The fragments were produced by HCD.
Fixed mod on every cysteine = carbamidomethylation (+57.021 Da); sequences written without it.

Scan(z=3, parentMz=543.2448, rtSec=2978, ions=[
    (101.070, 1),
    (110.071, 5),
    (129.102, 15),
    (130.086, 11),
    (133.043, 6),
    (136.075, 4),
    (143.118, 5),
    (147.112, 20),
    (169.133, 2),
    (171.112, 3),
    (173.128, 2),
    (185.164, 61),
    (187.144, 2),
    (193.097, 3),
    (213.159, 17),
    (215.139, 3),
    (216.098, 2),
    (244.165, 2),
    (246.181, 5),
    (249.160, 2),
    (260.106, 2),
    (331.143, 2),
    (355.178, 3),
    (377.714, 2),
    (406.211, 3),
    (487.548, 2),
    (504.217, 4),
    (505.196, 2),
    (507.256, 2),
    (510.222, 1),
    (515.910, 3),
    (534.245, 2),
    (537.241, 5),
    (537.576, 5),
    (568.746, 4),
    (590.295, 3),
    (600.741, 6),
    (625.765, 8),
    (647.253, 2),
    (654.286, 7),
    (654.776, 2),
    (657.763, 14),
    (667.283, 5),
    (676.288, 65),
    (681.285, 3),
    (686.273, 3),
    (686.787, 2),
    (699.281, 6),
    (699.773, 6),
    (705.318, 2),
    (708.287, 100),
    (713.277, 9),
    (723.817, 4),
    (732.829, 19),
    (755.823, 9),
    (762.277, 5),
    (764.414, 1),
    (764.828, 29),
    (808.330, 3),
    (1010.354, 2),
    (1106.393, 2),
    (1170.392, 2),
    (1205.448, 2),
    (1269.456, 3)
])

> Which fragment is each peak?
147.112 -> y1, 246.181 -> y2, 406.211 -> y3, 507.256 -> y4, 654.286 -> y5, 600.741 -> y9²⁺, 657.763 -> y10²⁺, 708.287 -> y11²⁺, 764.828 -> y12²⁺, 510.222 -> y12³⁺, 213.159 -> b2, 129.102 -> y1-H2O, 130.086 -> y1-NH3, 590.295 -> y5-CH4SO, 705.318 -> y6-CH4SO, 568.746 -> y9-CH4SO²⁺, 625.765 -> y10-CH4SO²⁺, 676.288 -> y11-CH4SO²⁺, 699.281 -> y11-H2O²⁺, 699.773 -> y11-NH3²⁺, 732.829 -> y12-CH4SO²⁺, 755.823 -> y12-H2O²⁺, 185.164 -> a2, 537.241 -> p-H2O³⁺, 187.144 -> int(LT-CO), 215.139 -> int(LT), 216.098 -> int(TN), 260.106 -> int(CV), 133.043 -> imm(C(cam)), 537.576 -> p-H2O³⁺ M+1

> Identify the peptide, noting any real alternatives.
* VLTNCRDDM[+15.9949]TCVK (prob. 99%)